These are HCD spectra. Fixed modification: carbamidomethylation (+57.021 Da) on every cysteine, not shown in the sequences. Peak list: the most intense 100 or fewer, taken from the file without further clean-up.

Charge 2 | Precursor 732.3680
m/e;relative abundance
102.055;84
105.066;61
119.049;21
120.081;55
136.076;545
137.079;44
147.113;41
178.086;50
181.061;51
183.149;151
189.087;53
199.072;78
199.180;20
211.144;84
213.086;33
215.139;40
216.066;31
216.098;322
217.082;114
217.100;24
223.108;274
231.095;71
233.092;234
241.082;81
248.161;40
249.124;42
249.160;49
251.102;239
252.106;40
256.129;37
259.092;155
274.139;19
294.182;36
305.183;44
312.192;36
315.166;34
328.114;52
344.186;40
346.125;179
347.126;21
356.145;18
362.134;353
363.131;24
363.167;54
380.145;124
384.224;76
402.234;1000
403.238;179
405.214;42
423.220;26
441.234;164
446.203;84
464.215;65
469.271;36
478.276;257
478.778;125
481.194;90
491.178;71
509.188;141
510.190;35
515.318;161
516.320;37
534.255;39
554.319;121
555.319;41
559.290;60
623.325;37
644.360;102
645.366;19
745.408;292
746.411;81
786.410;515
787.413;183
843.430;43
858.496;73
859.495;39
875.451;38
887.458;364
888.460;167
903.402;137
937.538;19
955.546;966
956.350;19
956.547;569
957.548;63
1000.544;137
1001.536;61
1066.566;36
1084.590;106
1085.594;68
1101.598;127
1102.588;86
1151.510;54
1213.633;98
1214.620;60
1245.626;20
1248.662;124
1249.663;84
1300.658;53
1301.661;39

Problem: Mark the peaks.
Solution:
m/z 147.113: y1 +K
m/z 248.161: y2 +T
m/z 305.183: y3 +G
m/z 402.234: y4 +P
m/z 515.318: y5 +I
m/z 644.360: y6 +E
m/z 745.408: y7 +T
m/z 858.496: y8 +I
m/z 955.546: y9 +P
m/z 478.276: y9^2+
m/z 1084.590: y10 +E
m/z 1213.633: y11 +E
m/z 1300.658: y12 +S
m/z 251.102: b2 +YS
m/z 380.145: b3 +E
m/z 509.188: b4 +E
m/z 384.224: y4-H2O
m/z 937.538: y9-H2O
m/z 469.271: y9-H2O^2+
m/z 233.092: b2-H2O
m/z 362.134: b3-H2O
m/z 491.178: b4-H2O
m/z 223.108: a2
m/z 481.194: a4
m/z 183.149: int(PI-CO)
m/z 189.087: int(SE-CO)
m/z 199.072: int(SE-H2O)
m/z 211.144: int(PI)
m/z 213.086: int(TE-H2O)
m/z 215.139: int(IT)
m/z 217.082: int(SE)
m/z 231.095: int(TE)
m/z 241.082: int(EE-H2O)
m/z 256.129: int(PGT)
m/z 259.092: int(EE)
m/z 294.182: int(PIT-H2O)
m/z 312.192: int(PIT)
m/z 328.114: int(SEE-H2O)
m/z 346.125: int(SEE)
m/z 356.145: int(EEP)
m/z 441.234: int(EPIT)
m/z 554.319: int(PITEI)
m/z 102.055: imm(E)
m/z 136.076: imm(Y)
m/z 137.079: imm(Y) M+1
m/z 252.106: b2 M+1
m/z 347.126: int(SEE) M+1
m/z 403.238: y4 M+1
m/z 478.778: y9^2+ M+1
m/z 510.190: b4 M+1
m/z 516.320: y5 M+1
m/z 555.319: int(PITEI) M+1
m/z 645.366: y6 M+1
m/z 746.411: y7 M+1
m/z 859.495: y8 M+1
m/z 956.547: y9 M+1
m/z 957.548: y9 M+2
m/z 1085.594: y10 M+1
m/z 1301.661: y12 M+1

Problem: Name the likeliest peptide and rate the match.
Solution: YSEEPITEIPGTK - 99%

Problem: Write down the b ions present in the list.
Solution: b2, b3 and b4.

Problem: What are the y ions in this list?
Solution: y1, y2, y3, y4, y5, y6, y7, y8, y9, y10, y11 and y12.

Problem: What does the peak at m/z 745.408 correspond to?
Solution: The m/z 745.408 peak is y7, meaning the last 7 residues (TEIPGTK), charge 1+.